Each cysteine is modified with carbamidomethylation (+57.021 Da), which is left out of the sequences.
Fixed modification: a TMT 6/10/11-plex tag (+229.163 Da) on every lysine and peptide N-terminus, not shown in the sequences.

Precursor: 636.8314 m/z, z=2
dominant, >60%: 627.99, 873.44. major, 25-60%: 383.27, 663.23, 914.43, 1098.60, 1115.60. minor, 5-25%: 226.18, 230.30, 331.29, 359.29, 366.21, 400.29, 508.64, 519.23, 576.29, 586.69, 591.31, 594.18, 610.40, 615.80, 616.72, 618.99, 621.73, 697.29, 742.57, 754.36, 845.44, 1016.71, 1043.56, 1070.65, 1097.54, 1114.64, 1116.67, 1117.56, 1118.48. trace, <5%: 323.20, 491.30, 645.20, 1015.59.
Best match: ECGSPLPQR [99%]
Monoisotopic mass: 1271.6495 Da
Mass error: -1.0 ppm
Share of listed intensity explained: 63%
Species: Paratrimastix pyriformis
Observed mass: 1271.648 Da
Fragment ions:
331.29	a1
359.29	b1
383.27	y3-NH3
400.29	y3
491.30	a2
519.23	b2
576.29	b3
610.40	y5
627.99	prec-H2O^2
645.20	b4-H2O
663.23	b4
697.29	y6
742.57	b5-H2O
754.36	y7
845.44	a6
873.44	b6
914.43	y8
1070.65	a8
1098.60	b8

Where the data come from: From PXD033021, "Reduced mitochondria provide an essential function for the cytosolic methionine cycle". Biological source: Paratrimastix pyriformis. Proteins were cut into peptides with trypsin. MS instrument: Orbitrap Fusion | fragmentation: CID. Low-resolution MS/MS; allow 0.5 m/z on fragment masses.